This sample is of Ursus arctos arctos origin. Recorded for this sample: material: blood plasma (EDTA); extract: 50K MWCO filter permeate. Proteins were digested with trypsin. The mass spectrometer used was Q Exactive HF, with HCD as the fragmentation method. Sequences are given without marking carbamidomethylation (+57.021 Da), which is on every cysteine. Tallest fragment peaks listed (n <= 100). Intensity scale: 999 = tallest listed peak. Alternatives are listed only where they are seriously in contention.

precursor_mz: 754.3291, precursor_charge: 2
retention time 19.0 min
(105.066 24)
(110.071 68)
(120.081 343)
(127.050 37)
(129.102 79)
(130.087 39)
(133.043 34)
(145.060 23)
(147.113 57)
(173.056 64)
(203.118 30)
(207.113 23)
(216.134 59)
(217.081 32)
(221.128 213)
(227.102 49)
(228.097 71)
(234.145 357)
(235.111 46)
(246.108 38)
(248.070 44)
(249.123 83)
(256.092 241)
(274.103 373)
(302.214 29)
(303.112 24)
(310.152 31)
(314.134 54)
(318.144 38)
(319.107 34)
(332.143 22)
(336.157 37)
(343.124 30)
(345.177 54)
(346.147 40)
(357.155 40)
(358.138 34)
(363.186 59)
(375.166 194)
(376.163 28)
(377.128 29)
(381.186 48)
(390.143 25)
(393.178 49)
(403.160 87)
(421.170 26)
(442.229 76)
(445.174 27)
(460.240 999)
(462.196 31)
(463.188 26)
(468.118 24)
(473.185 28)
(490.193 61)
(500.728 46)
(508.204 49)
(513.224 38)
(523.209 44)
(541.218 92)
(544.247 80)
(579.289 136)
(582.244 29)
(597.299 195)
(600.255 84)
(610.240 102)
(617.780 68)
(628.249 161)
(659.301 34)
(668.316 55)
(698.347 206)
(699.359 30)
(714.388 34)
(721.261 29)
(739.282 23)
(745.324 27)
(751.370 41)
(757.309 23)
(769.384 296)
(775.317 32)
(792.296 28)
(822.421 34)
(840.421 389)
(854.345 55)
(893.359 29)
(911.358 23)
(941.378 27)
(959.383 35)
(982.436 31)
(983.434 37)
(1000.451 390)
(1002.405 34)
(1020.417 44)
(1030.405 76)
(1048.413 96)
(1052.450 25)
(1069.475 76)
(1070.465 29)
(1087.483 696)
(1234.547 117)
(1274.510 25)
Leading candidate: GDTFSCAATHPESK (firm, 99%)
PTMs: only the fixed ones | Calculated mass: 1506.6409 Da | Share of listed intensity explained: 80% | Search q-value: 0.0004 | Precursor neutral mass: 1506.644 Da
Fragment matches:
- 147.11: y1
- 234.15: y2
- 363.19: y3
- 460.24: y4
- 597.30: y5
- 698.35: y6
- 769.38: y7
- 840.42: y8
- 1000.45: y9
- 500.73: y9++
- 1087.48: y10
- 544.25: y10++
- 1234.55: y11
- 617.78: y11++
- 173.06: b2
- 274.10: b3
- 421.17: b4
- 508.20: b5
- 911.36: b9
- 1048.41: b10
- 1274.51: b12
- 129.10: y1-H2O
- 130.09: y1-NH3
- 216.13: y2-H2O
- 345.18: y3-H2O
- 442.23: y4-H2O
- 579.29: y5-H2O
- 751.37: y7-H2O
- 982.44: y9-H2O
- 1069.48: y10-H2O
- 1070.47: y10-NH3
- 659.30: y12-H2O++
- 256.09: b3-H2O
- 403.16: b4-H2O
- 490.19: b5-H2O
- 721.26: b7-H2O
- 792.30: b8-H2O
- 1030.41: b10-H2O
- 145.06: a2
- 246.11: a3
- 393.18: a4
- 1020.42: a10
- 745.32: parent-H2O++
- 217.08: int DT
- 221.13: int TF-CO
- 227.10: int PE
- 248.07: int SC
- 249.12: int TF
- 303.11: int CAA
- 310.15: int ATH
- 314.13: int PES
- 318.14: int TFS-H2O
- 319.11: int SCA
- 336.16: int TFS
- 381.19: int AATH
- 390.14: int SCAA
- 110.07: immonium H
- 120.08: immonium F
- 133.04: immonium C(cam)
- 983.43: y9-H2O iso1